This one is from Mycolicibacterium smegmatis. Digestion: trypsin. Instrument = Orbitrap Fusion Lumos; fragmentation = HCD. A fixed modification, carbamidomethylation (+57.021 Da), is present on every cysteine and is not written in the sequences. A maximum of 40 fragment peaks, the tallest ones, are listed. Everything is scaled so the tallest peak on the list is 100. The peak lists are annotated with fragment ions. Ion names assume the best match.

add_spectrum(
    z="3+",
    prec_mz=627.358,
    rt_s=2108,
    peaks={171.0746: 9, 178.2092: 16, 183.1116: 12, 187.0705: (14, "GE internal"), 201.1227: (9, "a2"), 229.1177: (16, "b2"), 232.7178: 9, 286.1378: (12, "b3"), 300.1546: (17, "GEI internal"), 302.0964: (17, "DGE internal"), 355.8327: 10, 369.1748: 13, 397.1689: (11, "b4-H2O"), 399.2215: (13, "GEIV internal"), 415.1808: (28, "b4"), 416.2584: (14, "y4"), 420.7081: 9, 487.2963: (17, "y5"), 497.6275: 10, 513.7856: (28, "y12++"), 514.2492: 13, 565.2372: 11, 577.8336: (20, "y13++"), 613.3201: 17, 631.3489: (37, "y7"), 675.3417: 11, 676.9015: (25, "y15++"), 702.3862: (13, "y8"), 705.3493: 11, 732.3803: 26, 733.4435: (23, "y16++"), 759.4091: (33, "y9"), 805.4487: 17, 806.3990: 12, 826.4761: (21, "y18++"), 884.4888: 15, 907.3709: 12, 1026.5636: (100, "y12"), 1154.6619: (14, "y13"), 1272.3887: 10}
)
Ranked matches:
- LDGEIVVKPAVGAGSAGALR (prob. 0.99)
Mods: none
Elemental formula: C82H142N24O26
Calculated mass: 1879.0527 Da
Backbone bonds with an ion: 11 of 19